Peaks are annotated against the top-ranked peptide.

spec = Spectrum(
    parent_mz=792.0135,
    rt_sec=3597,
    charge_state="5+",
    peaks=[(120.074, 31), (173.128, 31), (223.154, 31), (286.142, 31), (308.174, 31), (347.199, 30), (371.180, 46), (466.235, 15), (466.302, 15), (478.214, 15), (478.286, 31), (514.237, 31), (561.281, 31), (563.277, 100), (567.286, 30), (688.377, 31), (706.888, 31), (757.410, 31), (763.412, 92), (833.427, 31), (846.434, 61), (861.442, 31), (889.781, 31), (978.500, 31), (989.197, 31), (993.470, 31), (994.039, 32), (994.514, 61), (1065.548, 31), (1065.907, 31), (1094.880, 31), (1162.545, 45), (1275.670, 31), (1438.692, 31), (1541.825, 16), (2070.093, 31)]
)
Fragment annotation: 347.199 -> y3; 563.277 -> y5; 763.412 -> y7; 1162.545 -> y11; 1275.670 -> y12; 706.888 -> y13(2+); 688.377 -> b6; 846.434 -> b8; 993.470 -> b9; 1541.825 -> b15; 2070.093 -> b20-NH3; 308.174 -> int HLG
Best candidate: TRLSTETGFALLGGHPSFLTTQDIHLGVNESLTDTAR
Estimated confidence: 90%
Close rivals: none found
PTMs: none; Chemical formula: C172H275N49O58; Calculated monoisotopic mass: 3955.0076 Da; Error: +5.9 ppm; Share of listed intensity explained: 42%; Bond coverage: 10 of 36; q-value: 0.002; Observed mass: 3955.031 Da; Residues the ladder does not order: T1-E6, T7-G8, A10-H15, P16-I24, G27-E30, S31-L32, T33-D34, T35-R37

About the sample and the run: The proteins underwent trypsin digestion.